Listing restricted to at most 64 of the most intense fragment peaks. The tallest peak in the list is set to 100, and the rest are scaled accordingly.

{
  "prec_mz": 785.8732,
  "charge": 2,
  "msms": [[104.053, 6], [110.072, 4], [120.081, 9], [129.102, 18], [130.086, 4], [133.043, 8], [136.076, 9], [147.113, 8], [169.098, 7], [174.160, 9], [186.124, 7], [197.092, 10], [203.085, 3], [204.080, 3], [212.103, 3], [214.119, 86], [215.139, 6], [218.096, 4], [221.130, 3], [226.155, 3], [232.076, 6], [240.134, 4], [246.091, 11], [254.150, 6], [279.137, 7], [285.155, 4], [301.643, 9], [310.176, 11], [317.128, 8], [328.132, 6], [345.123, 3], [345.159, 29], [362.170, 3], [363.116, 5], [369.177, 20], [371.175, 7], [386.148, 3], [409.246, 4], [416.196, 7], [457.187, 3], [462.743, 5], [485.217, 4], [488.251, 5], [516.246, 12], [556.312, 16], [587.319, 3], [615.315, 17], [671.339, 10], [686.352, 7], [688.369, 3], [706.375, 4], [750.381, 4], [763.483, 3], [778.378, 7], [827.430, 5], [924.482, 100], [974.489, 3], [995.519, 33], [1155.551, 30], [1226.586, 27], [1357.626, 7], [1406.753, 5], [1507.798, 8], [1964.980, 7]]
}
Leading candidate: VNMAC[Carbamidomethyl]APGVDFVYK
Confidence: 99%
PTMs: carbamidomethylation on C5 | Molecular formula: C70H107N17O20S2 | Theoretical neutral mass: 1569.7320 Da | Matched intensity: 81% | Cleavages seen: 11 of 13 | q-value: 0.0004 | Observed mass: 1569.732 Da | Residues whose order the peaks leave open: V1-N2, G8-V9
Peak assignments: [(104.053, "imm(M)"), (120.081, "imm(F)"), (129.102, "y1-H2O"), (130.086, "y1-NH3"), (133.043, "imm(C(cam))"), (136.076, "imm(Y)"), (147.113, "y1"), (169.098, "int AP"), (186.124, "a2"), (197.092, "b2-NH3"), (203.085, "int MA"), (204.080, "int AC[Carbamidomethyl]-CO"), (214.119, "b2"), (218.096, "int NM-CO"), (232.076, "int AC[Carbamidomethyl]"), (246.091, "int NM"), (254.150, "int PGV"), (310.176, "y2"), (317.128, "int NMA"), (328.132, "b3-NH3"), (345.159, "b3"), (362.170, "int VDF"), (363.116, "int MAC[Carbamidomethyl]"), (369.177, "int PGVD"), (386.148, "int C[Carbamidomethyl]APG"), (409.246, "y3"), (416.196, "b4"), (462.743, "y8(2+)"), (516.246, "int PGVDF"), (556.312, "y4"), (615.315, "int PGVDFV"), (671.339, "y5"), (827.430, "y7"), (924.482, "y8"), (995.519, "y9"), (1155.551, "y10"), (1226.586, "y11"), (1357.626, "y12")]

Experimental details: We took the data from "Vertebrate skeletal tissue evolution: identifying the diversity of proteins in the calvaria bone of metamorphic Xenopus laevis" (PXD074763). Species sampled: Xenopus laevis. The sample: material: calvaria bone (frontoparietal); time: stage NF60 (metamorphic tadpole). The proteins had been digested by trypsin. Mass spectrometer used: Q Exactive HF-X. Peaks come from MaxQuant's processed lists, in which most multiply charged fragments are given as 1+.